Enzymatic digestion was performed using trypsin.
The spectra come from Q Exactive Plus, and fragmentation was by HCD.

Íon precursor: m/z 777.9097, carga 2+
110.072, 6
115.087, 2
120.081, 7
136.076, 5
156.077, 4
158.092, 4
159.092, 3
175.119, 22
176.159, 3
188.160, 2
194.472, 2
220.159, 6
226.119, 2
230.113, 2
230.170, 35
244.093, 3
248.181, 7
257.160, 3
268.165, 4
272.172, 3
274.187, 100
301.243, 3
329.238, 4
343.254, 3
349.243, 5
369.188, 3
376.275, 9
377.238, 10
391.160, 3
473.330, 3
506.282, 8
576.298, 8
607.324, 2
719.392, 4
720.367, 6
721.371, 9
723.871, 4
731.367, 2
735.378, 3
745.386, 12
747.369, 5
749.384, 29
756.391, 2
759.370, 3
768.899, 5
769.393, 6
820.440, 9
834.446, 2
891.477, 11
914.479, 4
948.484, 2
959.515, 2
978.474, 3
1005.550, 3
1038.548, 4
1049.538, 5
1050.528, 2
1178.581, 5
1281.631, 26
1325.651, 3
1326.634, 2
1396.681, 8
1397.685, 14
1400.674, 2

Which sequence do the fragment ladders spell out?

Precursor m/z 777.9097, charge 2+, neutral mass 1553.805 Da.

y series (read from the C-terminus; start 19.018, water plus a proton):
y1 175.119: +156.101 = R
y2 274.187: +99.068 = V
y(n) 735.378: +461.191 = unidentified residues
y(n) 834.446: +99.068 = V
y(n) 948.484: +114.038 = N
y(n) 1049.538: +101.054 = T
y(n) 1178.581: +129.043 = E
Intact peptide (MH+) less the final y ion: 376.23 = F with the terminal +229.16

b ions, from the N-terminus, starting at a proton (1.007):
b1 377.238: +376.231 = F with the terminal +229.16
b2 506.282: +129.044 = E
b3 607.324: +101.042 = T
b4 721.371: +114.047 = N
b5 820.440: +99.069 = V
b6 891.477: +71.037 = A
b7 1038.548: +147.071 = F
b9 1281.631: +243.083 = a gap (could be D + Q, or E + N, or G + W, in either order)
Gap between the last b ion and the whole peptide (MH+, less water): 255.17 = a gap (could be R + V, in either order)

What the steps support is (tmt)-FETNVAF(243.083 Da)VR; they leave the rest open.

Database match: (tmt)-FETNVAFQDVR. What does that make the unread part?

Gap 243.083 -> QD (243.086)
Whole peptide: calculated 1553.804 Da, measured 1553.805.

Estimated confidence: 99%
Fragment ions:
274.187  y2
230.170  intact tag
1281.631  b9
175.119  y1
891.477  b6
377.238  b1
721.371  b4
820.440  b5
506.282  b2
120.081  imm(F)
769.393  prec-NH3++
768.899  prec-H2O++
1049.538  y9
349.243  a1
1178.581  y10
1038.548  b7
158.092  y1-NH3
735.378  y6
257.160  y2-NH3
244.093  internal-QD
391.160  internal-FQD
607.324  b3
948.484  y8
834.446  y7